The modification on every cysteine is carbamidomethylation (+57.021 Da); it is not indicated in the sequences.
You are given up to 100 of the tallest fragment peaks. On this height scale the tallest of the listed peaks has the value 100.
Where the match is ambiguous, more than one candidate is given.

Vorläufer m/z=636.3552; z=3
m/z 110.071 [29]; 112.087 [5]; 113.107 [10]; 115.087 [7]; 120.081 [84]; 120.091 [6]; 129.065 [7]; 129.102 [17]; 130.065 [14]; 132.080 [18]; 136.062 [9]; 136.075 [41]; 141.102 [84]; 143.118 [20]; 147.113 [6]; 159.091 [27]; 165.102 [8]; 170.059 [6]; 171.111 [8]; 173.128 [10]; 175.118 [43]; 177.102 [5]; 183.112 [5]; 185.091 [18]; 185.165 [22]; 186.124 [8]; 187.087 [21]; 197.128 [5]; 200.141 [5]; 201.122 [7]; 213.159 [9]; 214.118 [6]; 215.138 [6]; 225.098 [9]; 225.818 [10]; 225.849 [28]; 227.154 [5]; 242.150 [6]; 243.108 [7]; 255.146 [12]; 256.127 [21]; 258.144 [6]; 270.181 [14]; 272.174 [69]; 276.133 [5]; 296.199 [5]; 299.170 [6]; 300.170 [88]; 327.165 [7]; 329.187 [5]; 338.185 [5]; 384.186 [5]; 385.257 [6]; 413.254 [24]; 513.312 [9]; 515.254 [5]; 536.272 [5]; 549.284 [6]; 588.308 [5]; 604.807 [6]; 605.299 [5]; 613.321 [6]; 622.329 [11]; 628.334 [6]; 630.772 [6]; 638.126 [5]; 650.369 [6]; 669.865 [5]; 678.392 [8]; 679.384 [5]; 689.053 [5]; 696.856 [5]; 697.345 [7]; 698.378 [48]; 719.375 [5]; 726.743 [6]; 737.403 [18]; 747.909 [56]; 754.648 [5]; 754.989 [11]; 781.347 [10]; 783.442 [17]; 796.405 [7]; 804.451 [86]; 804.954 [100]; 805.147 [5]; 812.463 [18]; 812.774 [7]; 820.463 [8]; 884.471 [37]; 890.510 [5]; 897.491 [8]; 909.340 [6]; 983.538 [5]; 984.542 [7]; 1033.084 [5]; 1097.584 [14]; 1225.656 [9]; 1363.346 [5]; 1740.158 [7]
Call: LWLVGLQNVFSHQLPR
How sure: 0.99
Error: -7.3 ppm; Backbone bonds with an ion: 15 of 15; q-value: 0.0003; From protein: Histone acetyltransferase KAT2A (KAT2A, Q92830); Protein positions: 518-533; Protein's organism: Homo sapiens; Measured neutral mass: 1906.044 Da; Peptide ends: one end was not made by the enzyme
Matched peaks:
110.071,immonium H
112.087,immonium R-17
120.081,immonium F
143.118,int. GL-28
159.091,immonium W
171.111,int. GL
175.118,y1
185.165,int. LV-28
186.124,int. NV-28
213.159,int. LV
214.118,int. NV
225.098,int. SH
242.150,int. LQ
243.108,int. QN
255.146,y2-17
270.181,int. LVG
272.174,y2
299.170,int. GLQ
300.170,b2
385.257,y3
413.254,b3
513.312,y4
604.807,y10-17(2+)
613.321,y10(2+)
650.369,y5
669.865,y11(2+)
698.378,y12(2+)
737.403,y6
747.909,y13(2+)
804.451,y14(2+)
804.954,y14(2+) iso1
884.471,y7
897.491,y15(2+)
983.538,y8
1097.584,y9

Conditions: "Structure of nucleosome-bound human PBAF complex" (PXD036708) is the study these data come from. The sample was obtained from Homo sapiens. Structural study of the recombinant 13-subunit human PBAF chromatin remodeling complex bound to an in vitro acetylated nucleosome in the ADP-BeF3 state. Cross-linking mass spectrometry of the PBAF-nucleosome complex supported cryo-EM model building; the three runs are repeat injections of one cross-linked sample. Conditions of this sample: strain: Expi293F; material: purified recombinant PBAF complex bound to acetylated nucleosome; treatment: DSS cross-linking with ADP-BeF3. Digestion enzyme: trypsin. The spectra come from Q Exactive, and fragmentation was by HCD.